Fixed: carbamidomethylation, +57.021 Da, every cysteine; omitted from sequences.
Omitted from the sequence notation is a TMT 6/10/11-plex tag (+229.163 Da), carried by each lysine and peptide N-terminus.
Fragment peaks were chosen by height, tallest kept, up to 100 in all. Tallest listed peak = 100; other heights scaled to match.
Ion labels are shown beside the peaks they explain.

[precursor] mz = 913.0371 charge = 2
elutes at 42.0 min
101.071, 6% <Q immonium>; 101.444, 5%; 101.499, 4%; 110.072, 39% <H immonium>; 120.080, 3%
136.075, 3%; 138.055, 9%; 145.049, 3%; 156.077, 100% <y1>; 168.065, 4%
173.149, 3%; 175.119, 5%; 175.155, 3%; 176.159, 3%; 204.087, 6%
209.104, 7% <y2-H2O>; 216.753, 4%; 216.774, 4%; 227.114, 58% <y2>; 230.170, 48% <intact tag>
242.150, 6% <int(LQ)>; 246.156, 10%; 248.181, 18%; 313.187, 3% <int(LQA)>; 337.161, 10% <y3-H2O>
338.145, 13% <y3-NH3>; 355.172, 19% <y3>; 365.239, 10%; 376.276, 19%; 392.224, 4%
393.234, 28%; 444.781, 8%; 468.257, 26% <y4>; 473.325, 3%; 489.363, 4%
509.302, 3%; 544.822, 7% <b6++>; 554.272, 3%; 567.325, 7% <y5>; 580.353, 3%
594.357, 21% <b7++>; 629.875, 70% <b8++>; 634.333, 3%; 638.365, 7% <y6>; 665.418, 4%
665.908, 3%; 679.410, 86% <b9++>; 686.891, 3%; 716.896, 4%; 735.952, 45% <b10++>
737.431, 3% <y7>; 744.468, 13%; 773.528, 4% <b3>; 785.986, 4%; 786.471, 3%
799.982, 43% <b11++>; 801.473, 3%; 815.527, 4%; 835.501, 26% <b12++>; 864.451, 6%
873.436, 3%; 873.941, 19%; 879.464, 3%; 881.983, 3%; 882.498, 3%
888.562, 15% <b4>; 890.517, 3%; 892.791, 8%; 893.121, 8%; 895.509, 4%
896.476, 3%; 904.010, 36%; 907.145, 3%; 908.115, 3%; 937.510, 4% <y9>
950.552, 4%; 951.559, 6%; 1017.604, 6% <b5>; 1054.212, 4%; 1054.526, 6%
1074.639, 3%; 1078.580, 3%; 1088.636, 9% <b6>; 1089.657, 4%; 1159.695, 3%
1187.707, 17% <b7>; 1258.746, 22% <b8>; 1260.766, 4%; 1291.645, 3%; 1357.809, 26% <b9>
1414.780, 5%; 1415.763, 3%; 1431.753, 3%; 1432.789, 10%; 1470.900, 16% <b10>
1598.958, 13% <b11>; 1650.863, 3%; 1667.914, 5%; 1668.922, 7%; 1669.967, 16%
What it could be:
1. SKVDEAVAVLQAH [0.99]
Molecular formula: C75[13C]8H139N19[15N]2O24
Precursor error: +4.7 ppm
Share of listed intensity explained: 66%
Bond coverage: 10 of 12
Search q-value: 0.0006
Neutral mass: 1824.060 Da
Specificity: one end was not made by the enzyme

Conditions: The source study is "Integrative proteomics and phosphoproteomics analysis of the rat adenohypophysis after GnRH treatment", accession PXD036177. In terms of species, the sample is from Rattus norvegicus. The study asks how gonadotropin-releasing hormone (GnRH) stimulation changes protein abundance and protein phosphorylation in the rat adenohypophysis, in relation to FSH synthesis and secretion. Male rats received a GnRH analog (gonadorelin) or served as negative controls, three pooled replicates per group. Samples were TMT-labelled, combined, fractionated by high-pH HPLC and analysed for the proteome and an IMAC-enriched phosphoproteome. Sample conditions: material: adenohypophysis; multiplexed conditions: negative control and GnRH (gonadorelin) treated. Protease: trypsin. Mass spectrometer: Q Exactive HF. Fragmentation method: HCD.